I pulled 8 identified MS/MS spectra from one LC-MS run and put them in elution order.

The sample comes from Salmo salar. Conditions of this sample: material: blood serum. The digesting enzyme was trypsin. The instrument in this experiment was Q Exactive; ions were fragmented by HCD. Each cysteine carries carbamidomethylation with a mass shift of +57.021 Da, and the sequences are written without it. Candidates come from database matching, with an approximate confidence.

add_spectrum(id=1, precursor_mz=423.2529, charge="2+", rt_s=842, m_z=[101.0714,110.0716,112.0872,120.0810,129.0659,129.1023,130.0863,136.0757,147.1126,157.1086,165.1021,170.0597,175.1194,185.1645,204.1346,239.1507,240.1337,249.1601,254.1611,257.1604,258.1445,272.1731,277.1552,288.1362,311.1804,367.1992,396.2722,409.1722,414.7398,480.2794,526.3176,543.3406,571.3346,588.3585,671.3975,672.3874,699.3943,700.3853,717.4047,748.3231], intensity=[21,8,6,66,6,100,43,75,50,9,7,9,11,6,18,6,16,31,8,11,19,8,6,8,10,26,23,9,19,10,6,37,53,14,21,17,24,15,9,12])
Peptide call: RPGLFQK, probability 0.95
Interpreted peaks:
147.1126 y1
254.1611 b2
311.1804 b3
571.3346 b5
699.3943 b6
129.1023 y1-H2O
130.0863 y1-NH3
257.1604 y2-H2O
258.1445 y2-NH3
543.3406 a5
671.3975 a6
414.7398 p-NH3(2+)
101.0714 immonium Q
112.0872 immonium R-NH3
120.0810 immonium F

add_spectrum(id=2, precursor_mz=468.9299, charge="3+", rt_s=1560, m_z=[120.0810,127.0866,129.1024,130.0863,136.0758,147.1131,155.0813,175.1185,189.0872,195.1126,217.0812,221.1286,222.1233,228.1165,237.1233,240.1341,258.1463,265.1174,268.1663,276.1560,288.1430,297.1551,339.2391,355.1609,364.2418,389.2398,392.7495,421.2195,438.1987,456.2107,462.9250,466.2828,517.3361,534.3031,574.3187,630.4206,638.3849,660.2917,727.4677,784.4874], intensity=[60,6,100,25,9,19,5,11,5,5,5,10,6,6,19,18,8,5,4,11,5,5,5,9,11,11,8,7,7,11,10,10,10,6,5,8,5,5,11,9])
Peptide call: EKDTFGPLKLEK, probability 0.99
Interpreted peaks:
147.1131 y1
276.1560 y2
389.2398 y3
517.3361 y4
630.4206 y5
727.4677 y6
364.2418 y6(2+)
784.4874 y7
392.7495 y7(2+)
466.2828 y8(2+)
574.3187 y10(2+)
258.1463 b2
129.1024 y1-H2O
130.0863 y1-NH3
240.1341 b2-H2O
355.1609 b3-H2O
456.2107 b4-H2O
660.2917 b6-H2O
462.9250 p-H2O(3+)
127.0866 int GP-CO
155.0813 int GP
189.0872 int DT-CO
217.0812 int DT
268.1663 int GPL
339.2391 int PLK
120.0810 immonium F

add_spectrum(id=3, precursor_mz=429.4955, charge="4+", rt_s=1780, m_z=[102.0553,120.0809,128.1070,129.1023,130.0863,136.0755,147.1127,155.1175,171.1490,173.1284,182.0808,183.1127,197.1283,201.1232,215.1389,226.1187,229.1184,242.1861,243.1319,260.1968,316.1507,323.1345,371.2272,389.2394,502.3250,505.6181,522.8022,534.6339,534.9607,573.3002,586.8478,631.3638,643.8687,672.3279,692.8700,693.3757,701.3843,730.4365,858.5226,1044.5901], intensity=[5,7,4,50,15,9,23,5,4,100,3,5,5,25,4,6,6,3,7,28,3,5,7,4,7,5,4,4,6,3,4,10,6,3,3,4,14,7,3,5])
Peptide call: LSLDNKGEKVEIELK, probability 0.99
Interpreted peaks:
147.1127 y1
260.1968 y2
389.2394 y3
502.3250 y4
631.3638 y5
730.4365 y6
858.5226 y7
1044.5901 y9
522.8022 y9(2+)
586.8478 y10(2+)
643.8687 y11(2+)
701.3843 y12(2+)
505.6181 y13(3+)
534.6339 y14(3+)
201.1232 b2
129.1023 y1-H2O
130.0863 y1-NH3
242.1861 y2-H2O
371.2272 y3-H2O
692.8700 y12-NH3(2+)
183.1127 b2-H2O
173.1284 a2
215.1389 int EI-CO
229.1184 int LD
243.1319 int EI
316.1507 int SLD
102.0553 immonium E
693.3757 y12-NH3(2+) isotope

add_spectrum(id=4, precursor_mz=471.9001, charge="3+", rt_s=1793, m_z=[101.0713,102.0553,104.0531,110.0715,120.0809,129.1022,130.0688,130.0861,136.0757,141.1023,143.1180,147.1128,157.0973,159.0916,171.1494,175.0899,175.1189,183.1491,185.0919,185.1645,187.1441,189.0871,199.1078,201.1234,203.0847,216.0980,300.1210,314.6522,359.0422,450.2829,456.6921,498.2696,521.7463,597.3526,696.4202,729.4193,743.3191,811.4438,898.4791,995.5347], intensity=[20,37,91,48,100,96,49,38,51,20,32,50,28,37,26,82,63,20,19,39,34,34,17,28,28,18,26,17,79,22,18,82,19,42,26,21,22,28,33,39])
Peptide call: MASEPSDVFFKR, probability 0.99
Interpreted peaks:
175.1189 y1
450.2829 y3
597.3526 y4
696.4202 y5
811.4438 y6
898.4791 y7
995.5347 y8
498.2696 y8(2+)
203.0847 b2
175.0899 a2
157.0973 int PS-CO
185.0919 int PS
300.1210 int PSD
102.0553 immonium E
104.0531 immonium M
120.0809 immonium F

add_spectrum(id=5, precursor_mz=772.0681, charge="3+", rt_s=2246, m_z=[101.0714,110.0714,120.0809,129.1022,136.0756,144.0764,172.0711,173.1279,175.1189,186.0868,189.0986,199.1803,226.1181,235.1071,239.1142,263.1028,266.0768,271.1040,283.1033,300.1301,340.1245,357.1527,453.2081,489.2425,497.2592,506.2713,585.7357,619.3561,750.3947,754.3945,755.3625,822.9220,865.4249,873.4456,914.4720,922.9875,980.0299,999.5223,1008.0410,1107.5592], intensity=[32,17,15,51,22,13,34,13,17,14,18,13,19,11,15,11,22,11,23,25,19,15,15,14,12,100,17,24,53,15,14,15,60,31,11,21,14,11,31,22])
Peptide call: NGQGLVTHSLTVNKDMIPSFR, probability 0.99
Interpreted peaks:
175.1189 y1
506.2713 y4
619.3561 y5
750.3947 y6
865.4249 y7
497.2592 y8(2+)
1107.5592 y9
754.3945 y13(2+)
822.9220 y14(2+)
873.4456 y15(2+)
922.9875 y16(2+)
1008.0410 y18(2+)
172.0711 b2
300.1301 b3
357.1527 b4
489.2425 y4-NH3
914.4720 y16-NH3(2+)
999.5223 y18-NH3(2+)
283.1033 b3-NH3
340.1245 b4-NH3
453.2081 b5-NH3
144.0764 a2
186.0868 int GQ
235.1071 int SF
239.1142 int TH
101.0714 immonium Q
110.0714 immonium H
120.0809 immonium F

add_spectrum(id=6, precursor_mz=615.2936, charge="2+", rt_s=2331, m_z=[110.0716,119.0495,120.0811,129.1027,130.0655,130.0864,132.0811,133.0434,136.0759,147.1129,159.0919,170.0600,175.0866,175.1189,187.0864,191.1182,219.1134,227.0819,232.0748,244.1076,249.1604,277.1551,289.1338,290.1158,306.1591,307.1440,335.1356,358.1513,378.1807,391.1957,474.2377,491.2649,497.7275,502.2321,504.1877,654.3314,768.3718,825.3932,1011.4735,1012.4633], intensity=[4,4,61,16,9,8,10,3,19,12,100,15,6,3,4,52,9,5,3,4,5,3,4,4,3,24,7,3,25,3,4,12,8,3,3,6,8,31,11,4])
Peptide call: AFWGNYLACK, probability 0.99
Interpreted peaks:
147.1129 y1
307.1440 y2
378.1807 y3
491.2649 y4
654.3314 y5
768.3718 y6
825.3932 y7
1011.4735 y8
219.1134 b2
129.1027 y1-H2O
130.0864 y1-NH3
289.1338 y2-H2O
290.1158 y2-NH3
474.2377 y4-NH3
497.7275 y8-NH3(2+)
191.1182 a2
232.0748 int AC
244.1076 int WG
249.1604 int YL-CO
277.1551 int YL
335.1356 int GNY
358.1513 int WGN
391.1957 int NYL
120.0811 immonium F
133.0434 immonium C(cam)
136.0759 immonium Y
159.0919 immonium W

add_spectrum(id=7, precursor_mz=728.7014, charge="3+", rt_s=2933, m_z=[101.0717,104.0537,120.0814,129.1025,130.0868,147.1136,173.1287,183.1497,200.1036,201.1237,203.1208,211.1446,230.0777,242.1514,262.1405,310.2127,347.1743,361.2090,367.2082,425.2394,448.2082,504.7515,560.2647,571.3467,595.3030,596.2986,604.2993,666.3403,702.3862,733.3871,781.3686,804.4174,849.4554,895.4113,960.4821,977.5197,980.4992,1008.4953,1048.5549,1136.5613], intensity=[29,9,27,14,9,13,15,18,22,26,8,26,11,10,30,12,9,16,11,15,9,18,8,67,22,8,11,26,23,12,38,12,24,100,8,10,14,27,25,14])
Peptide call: [Gln->pyro-Glu]-QVRPMADNLQAQFMPLVDK, probability 0.99
Interpreted peaks:
147.1136 y1
262.1405 y2
361.2090 y3
571.3467 y5
702.3862 y6
849.4554 y7
977.5197 y8
1048.5549 y9
367.2082 b3
595.3030 b5
666.3403 b6
781.3686 b7
895.4113 b8
448.2082 b8(2+)
1008.4953 b9
504.7515 b9(2+)
1136.5613 b10
604.2993 b11(2+)
129.1025 y1-H2O
130.0868 y1-NH3
960.4821 y8-NH3
560.2647 b10-NH3(2+)
980.4992 a9
183.1497 int PL-CO
200.1036 int QA
211.1446 int PL
230.0777 int DN
242.1514 int LQ
310.2127 int PLV
347.1743 int AQF
425.2394 int PLVD
101.0717 immonium Q
104.0537 immonium M
120.0814 immonium F

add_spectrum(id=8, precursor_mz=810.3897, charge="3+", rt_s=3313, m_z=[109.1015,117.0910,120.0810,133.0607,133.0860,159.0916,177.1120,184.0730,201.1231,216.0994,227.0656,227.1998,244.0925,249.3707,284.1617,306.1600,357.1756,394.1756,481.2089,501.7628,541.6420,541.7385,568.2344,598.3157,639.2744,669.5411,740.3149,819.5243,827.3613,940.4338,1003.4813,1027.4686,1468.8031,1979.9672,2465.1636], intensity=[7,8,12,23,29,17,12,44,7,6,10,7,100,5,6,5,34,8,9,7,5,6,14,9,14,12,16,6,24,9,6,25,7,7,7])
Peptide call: DQILGAFWAGETLSLSTASSSCK, probability 0.99
Interpreted peaks:
394.1756 y3
481.2089 y4
568.2344 y5
639.2744 y6
740.3149 y7
827.3613 y8
940.4338 y9
1027.4686 y10
244.0925 b2
357.1756 b3
598.3157 b6
227.0656 b2-NH3
216.0994 a2
201.1231 int LS
120.0810 immonium F
159.0916 immonium W